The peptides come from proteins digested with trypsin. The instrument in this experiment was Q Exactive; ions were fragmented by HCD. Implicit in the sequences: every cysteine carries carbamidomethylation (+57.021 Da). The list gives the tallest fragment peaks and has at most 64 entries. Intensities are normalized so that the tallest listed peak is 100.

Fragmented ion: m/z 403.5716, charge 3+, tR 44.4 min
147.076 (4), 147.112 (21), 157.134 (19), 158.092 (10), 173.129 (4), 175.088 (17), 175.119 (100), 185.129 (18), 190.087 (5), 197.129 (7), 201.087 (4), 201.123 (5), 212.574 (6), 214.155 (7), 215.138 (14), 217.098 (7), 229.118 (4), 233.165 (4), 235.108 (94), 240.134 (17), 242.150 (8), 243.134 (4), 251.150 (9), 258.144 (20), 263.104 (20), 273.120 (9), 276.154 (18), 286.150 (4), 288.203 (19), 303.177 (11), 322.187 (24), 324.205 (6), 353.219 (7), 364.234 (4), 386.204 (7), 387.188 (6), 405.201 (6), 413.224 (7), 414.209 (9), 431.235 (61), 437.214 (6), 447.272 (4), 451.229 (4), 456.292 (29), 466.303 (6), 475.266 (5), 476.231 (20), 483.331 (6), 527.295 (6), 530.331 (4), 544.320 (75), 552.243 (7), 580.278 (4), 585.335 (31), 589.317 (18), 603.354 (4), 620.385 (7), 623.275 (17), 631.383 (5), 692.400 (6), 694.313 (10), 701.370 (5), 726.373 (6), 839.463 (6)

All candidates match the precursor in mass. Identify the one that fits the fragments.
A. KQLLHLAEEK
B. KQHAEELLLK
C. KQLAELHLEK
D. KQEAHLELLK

Candidate A, KQLLHLAEEK.

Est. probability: 99%
Fragment ions:
y1: 147.112
b4-H2O^2+: 233.165
b2-NH3: 240.134
y2-H2O: 258.144
y2: 276.154
b3-NH3: 353.219
y3-H2O: 387.188
y3: 405.201
b4-NH3: 466.303
y4: 476.231
b4: 483.331
y5: 589.317
b5-NH3: 603.354
b5: 620.385
y6: 726.373
y7: 839.463